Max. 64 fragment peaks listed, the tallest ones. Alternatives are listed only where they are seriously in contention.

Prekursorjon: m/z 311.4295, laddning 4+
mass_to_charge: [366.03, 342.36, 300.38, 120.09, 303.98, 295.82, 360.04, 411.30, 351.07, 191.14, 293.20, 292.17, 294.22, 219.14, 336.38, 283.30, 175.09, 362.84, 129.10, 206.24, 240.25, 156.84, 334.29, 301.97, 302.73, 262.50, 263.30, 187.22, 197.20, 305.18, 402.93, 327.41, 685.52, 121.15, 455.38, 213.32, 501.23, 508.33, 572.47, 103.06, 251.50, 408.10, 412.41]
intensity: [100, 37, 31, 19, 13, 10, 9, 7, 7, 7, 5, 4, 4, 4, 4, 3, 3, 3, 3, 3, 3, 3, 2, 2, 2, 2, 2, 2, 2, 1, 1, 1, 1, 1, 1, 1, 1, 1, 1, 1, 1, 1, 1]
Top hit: FADK[Carbamidomethyl]VTIVHR (0.80) / [Carbamidomethyl]-FADKVTIVHR (0.05) / none of these (0.15)
Same sequence; the site is what is uncertain.
Protein: Thioredoxin reductase (trxB, P66010); Position in protein: 166-175; Taxon: Staphylococcus aureus
Labelled peaks (best match): 120.09 imm(F); 156.84 y2^2; 175.09 y1; 191.14 a2; 206.24 y3^2; 219.14 b2; 303.98 y7^3; 334.29 b3; 342.36 y8^3; 360.04 b6^2 or y9-H2O^3; 362.84 y6^2; 366.03 y9^3; 411.30 y3; 412.41 y3 isotope

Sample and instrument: The sample material stems from Staphylococcus aureus subsp. aureus str. Newman. The protein sample was treated with trypsin for digestion. Fragmentation | CID. The fragment scans are low resolution (about ±0.5 m/z).